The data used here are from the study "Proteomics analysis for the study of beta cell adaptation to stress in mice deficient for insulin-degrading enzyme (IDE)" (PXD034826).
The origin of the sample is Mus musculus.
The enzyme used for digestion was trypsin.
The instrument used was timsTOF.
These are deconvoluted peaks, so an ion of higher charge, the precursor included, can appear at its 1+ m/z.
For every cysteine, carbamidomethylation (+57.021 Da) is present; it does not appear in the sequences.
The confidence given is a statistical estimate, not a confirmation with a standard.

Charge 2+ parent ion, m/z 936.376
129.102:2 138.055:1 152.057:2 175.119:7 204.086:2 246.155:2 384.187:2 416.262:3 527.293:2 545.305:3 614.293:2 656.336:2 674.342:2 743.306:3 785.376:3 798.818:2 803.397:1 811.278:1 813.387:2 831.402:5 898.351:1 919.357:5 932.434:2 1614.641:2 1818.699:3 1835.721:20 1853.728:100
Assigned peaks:
175.12 y1
545.31 y5
416.26 y4
785.38 y7-18
743.31 y12^2
656.34 y6-18
798.82 y13-18^2
674.34 y6
527.29 y5-18
246.16 y2
1614.64 y13
932.43 y8
803.40 y7
811.28 b6
Peptide candidates:
* QEEKEEEEEEEAVAR + a calcium ion in place of two protons (+37.947 Da) (site open), probability 0.90
Protein match: Chromogranin-A (Chga, P26339)
Precursor neutral mass: 1870.737 Da